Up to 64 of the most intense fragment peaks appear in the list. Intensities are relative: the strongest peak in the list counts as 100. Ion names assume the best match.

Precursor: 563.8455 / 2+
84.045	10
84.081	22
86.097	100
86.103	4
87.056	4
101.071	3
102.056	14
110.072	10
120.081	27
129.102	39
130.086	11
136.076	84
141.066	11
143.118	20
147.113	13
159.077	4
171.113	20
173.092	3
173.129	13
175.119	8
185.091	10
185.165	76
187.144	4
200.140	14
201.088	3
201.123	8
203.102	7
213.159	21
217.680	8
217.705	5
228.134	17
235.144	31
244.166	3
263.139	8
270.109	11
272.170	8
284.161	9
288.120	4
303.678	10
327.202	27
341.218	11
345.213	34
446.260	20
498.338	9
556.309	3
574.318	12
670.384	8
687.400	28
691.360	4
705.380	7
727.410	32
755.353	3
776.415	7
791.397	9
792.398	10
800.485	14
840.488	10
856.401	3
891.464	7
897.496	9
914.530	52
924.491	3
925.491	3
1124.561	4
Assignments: 147.113 = y1 +K; 345.213 = y3 +PT; 446.260 = y4 +T; 574.318 = y5 +Q; 687.400 = y6 +L; 800.485 = y7 +L; 914.530 = y8 +N; 213.159 = b2 +VI; 327.202 = b3 +N; 129.102 = y1-H2O; 130.086 = y1-NH3; 556.309 = y5-H2O; 897.496 = y8-NH3; 185.165 = a2; 200.140 = int(IN-CO); 228.134 = int(IN); 341.218 = int(INL); 84.045 = Imm-Q-NH3; 84.081 = Imm-K-NH3; 86.097 = Imm-L/I; 87.056 = Imm-N; 101.071 = Imm-Q
Best match: VINLLQTPTK
Confidence in the match: very high
Modified residues: none | Calculated mass: 1125.6758 Da | Matched intensity: 54% | Backbone bonds with an ion: 7 of 9 | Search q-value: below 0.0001 | Source protein: Methionine import ATP-binding protein MetN (metN, Q93DA2) | Position in protein: 54-63 | Precursor neutral mass: 1125.676 Da
Probable second peptide in the scan: GTEIGGDIIPR, 2+, precursor 564.31. Ions: 159.077 = b2; 175.119 = y1; 272.170 = y2; 288.120 = b3; 498.338 = y4; 670.384 = y6; 727.410 = y7; 840.488 = y8

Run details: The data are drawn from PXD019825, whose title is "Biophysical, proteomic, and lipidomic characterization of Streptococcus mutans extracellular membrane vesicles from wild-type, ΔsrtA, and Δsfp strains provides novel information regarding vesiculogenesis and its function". Sample species: Streptococcus mutans serotype C. Sample conditions: material: cytoplasmic membrane; medium: Terleckyj defined medium; genotype: wild type. The protein sample was treated with trypsin for digestion. The mass spectrometer was Q Exactive HF.